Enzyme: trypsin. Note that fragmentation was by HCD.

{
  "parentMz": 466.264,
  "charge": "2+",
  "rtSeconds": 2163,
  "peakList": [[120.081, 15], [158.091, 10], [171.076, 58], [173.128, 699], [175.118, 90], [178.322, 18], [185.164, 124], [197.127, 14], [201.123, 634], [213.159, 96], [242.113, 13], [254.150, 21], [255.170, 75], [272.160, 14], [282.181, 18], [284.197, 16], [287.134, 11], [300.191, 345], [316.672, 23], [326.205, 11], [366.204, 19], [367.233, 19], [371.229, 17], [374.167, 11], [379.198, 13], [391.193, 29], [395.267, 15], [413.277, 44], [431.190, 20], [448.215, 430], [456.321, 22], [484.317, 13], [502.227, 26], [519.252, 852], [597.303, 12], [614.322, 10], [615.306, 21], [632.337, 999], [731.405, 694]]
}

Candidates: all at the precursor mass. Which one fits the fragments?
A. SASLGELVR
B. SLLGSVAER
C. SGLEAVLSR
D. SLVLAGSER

D, namely SLVLAGSER. How many b and y ions does each candidate match? 1 for A, 5 for B, 1 for C and 12 for D.

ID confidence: 0.99
What each peak is: 632.337 (y6) | 519.252 (y5) | 173.128 (a2) | 731.405 (y7) | 201.123 (b2) | 448.215 (y4) | 300.191 (b3) | 185.164 (int(LV-CO)) | 213.159 (int(LV)) | 175.118 (y1) | 413.277 (b4) | 391.193 (y3) | 502.227 (y5-NH3) | 316.672 (y6²⁺) | 456.321 (a5) | 615.306 (y6-NH3) | 431.190 (y4-NH3) | 366.204 (y7²⁺) | 282.181 (b3-H2O) | 284.197 (int(VLA)) | 395.267 (b4-H2O) | 484.317 (b5) | 287.134 (y2-NH3) | 374.167 (y3-NH3) | 158.091 (y1-NH3) | 614.322 (y6-H2O)